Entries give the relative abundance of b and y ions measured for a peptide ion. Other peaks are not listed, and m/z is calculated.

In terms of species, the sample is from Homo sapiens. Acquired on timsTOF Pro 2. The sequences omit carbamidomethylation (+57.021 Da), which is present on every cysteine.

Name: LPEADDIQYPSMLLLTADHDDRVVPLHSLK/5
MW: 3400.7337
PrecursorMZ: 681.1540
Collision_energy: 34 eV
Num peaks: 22
260.20 158 y2
347.23 401 y3
411.22 467 b4
484.29 85 y4
524.83 315 y9²⁺
526.25 151 b5
582.35 579 y10²⁺
597.37 204 y5
639.86 158 y11²⁺
641.28 631 b6
694.42 342 y6
708.39 710 y12²⁺
754.36 506 b7
801.42 999 y14²⁺
851.95 375 y15²⁺
882.42 302 b8
908.49 835 y16²⁺
965.03 401 y17²⁺
1021.57 467 y18²⁺
1142.54 158 b10
1163.69 131 y10
1415.78 388 y12

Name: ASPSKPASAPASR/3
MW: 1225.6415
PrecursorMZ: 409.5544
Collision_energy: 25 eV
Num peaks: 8
333.19 403 y3
430.24 725 y4
501.28 999 y5
568.31 725 b6
578.31 193 y12²⁺
588.31 210 y6
659.35 226 y7
756.40 596 y8

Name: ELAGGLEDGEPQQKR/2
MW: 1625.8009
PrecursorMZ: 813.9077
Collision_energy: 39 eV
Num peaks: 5
428.21 466 b5
541.30 710 b6
656.38 777 y5
957.47 266 y8
1086.52 999 y9

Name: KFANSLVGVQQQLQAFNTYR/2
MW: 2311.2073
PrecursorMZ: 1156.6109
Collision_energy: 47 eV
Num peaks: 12
548.28 382 b5
661.37 309 b6
760.44 147 b7
771.38 999 y6
817.46 411 b8
899.44 367 y7
916.53 147 b9
1140.58 676 y9
1268.64 632 y10
1396.70 588 y11
1552.79 176 y13
1651.86 147 y14

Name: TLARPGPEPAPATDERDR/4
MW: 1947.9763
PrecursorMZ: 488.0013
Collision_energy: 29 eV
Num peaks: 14
290.15 494 y2
396.19 129 y6²⁺
442.28 247 b4
460.25 408 b9²⁺
480.23 183 y8²⁺
515.75 279 y9²⁺
564.28 999 y10²⁺
575.29 236 y4
677.32 516 y12²⁺
693.40 376 b7
705.83 107 y13²⁺
754.36 247 y14²⁺
822.45 311 b8
959.45 150 y8

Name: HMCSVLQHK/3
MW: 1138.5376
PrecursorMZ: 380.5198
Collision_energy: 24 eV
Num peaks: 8
269.11 429 b2
284.17 999 y2
412.23 187 y3
429.14 226 b3
516.17 656 b4
525.31 656 y4
615.24 195 b5
624.38 242 y5

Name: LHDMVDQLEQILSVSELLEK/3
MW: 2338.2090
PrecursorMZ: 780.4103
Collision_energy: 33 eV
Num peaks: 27
251.15 400 b2
276.16 134 y2
356.16 290 b6²⁺
366.18 51 b3
389.24 115 y3
420.19 138 b7²⁺
476.73 456 b8²⁺
497.22 51 b4
502.32 115 y4
541.25 249 b9²⁺
596.29 437 b5
605.28 999 b10²⁺
629.87 212 y11²⁺
631.37 359 y5
661.82 184 b11²⁺
711.31 161 b6
718.37 120 b12²⁺
718.40 120 y6
817.47 115 y7
839.37 106 b7
904.50 331 y8
952.46 258 b8
1017.58 378 y9
1081.50 180 b9
1130.67 55 y10
1209.56 170 b10
1322.64 46 b11

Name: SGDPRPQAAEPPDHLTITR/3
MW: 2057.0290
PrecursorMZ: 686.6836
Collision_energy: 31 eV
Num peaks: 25
260.09 47 b3
369.68 174 b7²⁺
370.72 249 y6²⁺
389.25 356 y3
405.20 281 b8²⁺
440.72 160 b9²⁺
476.76 399 y8²⁺
490.30 197 y4
505.24 310 b10²⁺
513.24 52 b5
525.29 999 y9²⁺
589.81 131 y10²⁺
603.38 394 y5
625.33 131 y11²⁺
728.33 206 b14²⁺
738.35 225 b7
740.44 47 y6
809.39 206 b8
855.47 127 y7
880.43 225 b9
899.98 113 y16²⁺
952.52 136 y8
1009.47 281 b10
1049.57 52 y9
1318.60 113 b13

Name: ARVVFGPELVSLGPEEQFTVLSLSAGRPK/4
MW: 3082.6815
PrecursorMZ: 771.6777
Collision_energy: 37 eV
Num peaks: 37
315.69 463 b6²⁺
364.22 275 b7²⁺
400.27 159 y3
408.24 652 y8²⁺
426.28 101 b4
428.74 999 b8²⁺
457.29 550 y4
464.78 369 y9²⁺
485.28 507 b9²⁺
514.32 181 y10²⁺
528.33 326 y5
534.81 232 b10²⁺
573.35 80 b5
578.33 528 b11²⁺
615.36 739 y6
630.37 427 b6
663.38 80 b13²⁺
702.40 615 y13²⁺
728.44 87 y7
815.47 413 y8
831.45 500 y15²⁺
856.47 984 b8
879.97 695 y16²⁺
908.48 890 y17²⁺
928.56 239 y9
965.03 72 y18²⁺
969.55 941 b9
1008.54 652 y19²⁺
1027.63 159 y10
1058.08 261 y20²⁺
1068.62 188 b10
1114.62 87 y21²⁺
1128.67 391 y11
1155.65 80 b11
1179.14 217 y22²⁺
1275.74 666 y12
1403.80 152 y13

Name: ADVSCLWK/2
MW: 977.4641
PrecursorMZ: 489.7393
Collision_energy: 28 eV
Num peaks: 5
333.19 690 y2
446.28 999 y3
606.31 262 y4
693.34 619 y5
792.41 476 y6

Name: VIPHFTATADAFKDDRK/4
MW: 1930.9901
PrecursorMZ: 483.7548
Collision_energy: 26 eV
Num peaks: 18
303.21 376 y2
404.72 554 y6²⁺
418.24 119 y3
440.24 257 y7²⁺
533.27 554 y4
533.27 999 y9²⁺
583.79 237 y10²⁺
619.31 415 y11²⁺
661.36 673 y5
669.84 831 y12²⁺
743.37 158 y13²⁺
808.43 682 y6
811.90 435 y14²⁺
879.47 228 y7
994.50 396 y8
1065.53 732 y9
1237.62 218 y11
1338.66 534 y12

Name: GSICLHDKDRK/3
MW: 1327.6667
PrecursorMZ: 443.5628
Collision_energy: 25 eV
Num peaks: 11
303.21 557 y2
331.19 74 y5²⁺
399.71 188 y6²⁺
418.24 221 y3
456.26 322 y7²⁺
536.27 999 y8²⁺
546.34 268 y4
592.81 161 y9²⁺
636.33 241 y10²⁺
661.36 369 y5
798.42 168 y6

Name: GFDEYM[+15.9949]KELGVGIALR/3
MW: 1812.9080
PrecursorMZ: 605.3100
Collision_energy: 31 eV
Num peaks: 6
359.24 437 y3
449.17 250 b4
528.33 999 y10²⁺
529.35 229 y5
685.44 541 y7
798.52 500 y8